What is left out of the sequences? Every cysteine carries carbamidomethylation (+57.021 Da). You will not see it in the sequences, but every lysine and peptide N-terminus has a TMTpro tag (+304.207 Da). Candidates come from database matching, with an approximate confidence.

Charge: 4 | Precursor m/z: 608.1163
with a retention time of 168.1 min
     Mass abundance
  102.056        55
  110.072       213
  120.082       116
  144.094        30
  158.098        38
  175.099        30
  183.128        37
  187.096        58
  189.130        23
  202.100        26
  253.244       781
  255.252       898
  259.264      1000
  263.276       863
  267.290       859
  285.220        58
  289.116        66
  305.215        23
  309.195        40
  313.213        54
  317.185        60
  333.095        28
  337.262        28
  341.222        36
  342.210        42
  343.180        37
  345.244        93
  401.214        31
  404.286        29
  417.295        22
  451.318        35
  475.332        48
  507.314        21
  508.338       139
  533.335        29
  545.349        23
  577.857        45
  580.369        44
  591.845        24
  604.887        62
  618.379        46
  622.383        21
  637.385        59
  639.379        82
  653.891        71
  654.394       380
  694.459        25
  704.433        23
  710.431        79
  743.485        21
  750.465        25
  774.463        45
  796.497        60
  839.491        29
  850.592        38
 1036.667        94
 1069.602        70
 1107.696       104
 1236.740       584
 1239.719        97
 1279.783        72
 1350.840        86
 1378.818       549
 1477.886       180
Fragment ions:
Imm-E 102.056
cleaved tag 305.215
b2-NH3++ 417.295
y1 451.318
y2 508.338
b5-H2O++ 545.349
y3 639.379
b7++ 654.394
b2 850.592
b4 1036.667
b5 1107.696
b6 1236.740
b8 1378.818
b9 1477.886
Rank 1: KIGEAEAAVIEAMGK
Probability: 90%
Modifications: only the fixed ones; Monoisotopic mass: 2428.4181 Da; Bond coverage: 10 of 14; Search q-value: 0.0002; Stretches of unproven order: K1-I2, G3-E4, I10-A12

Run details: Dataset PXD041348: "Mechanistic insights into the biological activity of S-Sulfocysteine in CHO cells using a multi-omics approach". The sample was sourced from Cricetulus griseus. Sample conditions: run type: fraction series; strain: CHO-K1 GS; material: cells; extract: tryptic peptides, high pH reversed-phase fraction; fraction: fraction 3. Digested with trypsin. Acquisition instrument: timsTOF Pro.